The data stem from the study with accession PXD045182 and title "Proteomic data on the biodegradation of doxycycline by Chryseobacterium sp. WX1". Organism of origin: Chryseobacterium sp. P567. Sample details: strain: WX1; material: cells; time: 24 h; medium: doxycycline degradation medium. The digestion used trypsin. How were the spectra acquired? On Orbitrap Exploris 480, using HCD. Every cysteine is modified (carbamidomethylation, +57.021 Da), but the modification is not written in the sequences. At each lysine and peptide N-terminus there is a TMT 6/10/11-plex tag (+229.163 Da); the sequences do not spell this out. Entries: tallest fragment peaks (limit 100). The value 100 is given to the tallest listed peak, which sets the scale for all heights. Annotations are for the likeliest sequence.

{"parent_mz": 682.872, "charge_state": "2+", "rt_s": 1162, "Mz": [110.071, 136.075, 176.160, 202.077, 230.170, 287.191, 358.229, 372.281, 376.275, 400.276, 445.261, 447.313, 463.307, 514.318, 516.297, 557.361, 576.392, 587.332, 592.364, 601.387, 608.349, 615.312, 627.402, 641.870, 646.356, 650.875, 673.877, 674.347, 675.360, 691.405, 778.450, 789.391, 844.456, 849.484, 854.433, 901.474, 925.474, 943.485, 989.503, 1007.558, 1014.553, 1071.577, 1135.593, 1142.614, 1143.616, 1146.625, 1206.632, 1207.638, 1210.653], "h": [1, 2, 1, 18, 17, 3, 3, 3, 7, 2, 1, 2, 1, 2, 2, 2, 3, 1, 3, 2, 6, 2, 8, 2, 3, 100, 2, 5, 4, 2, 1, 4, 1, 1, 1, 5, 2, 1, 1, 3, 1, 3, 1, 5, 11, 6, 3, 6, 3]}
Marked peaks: 650.875 is precursor-CH4SO²⁺, 230.170 is cleaved tag, 627.402 is y4-CH4SO, 376.275 is y1, 674.347 is b5, 901.474 is y7-CH4SO, 287.191 is b1, 372.281 is a2, 646.356 is a5, 400.276 is b2, 447.313 is y2, 925.474 is b8-CH4SO, 691.405 is y4, 514.318 is b4, 844.456 is y6-CH4SO, 1014.553 is y8-CH4SO, 854.433 is b7-CH4SO
Sequences that fit:
- GIGGCPM(ox)AK	90%
Formula: C52[13C]8H103N13[15N]2O16S2
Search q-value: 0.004
Observed mass: 1363.729 Da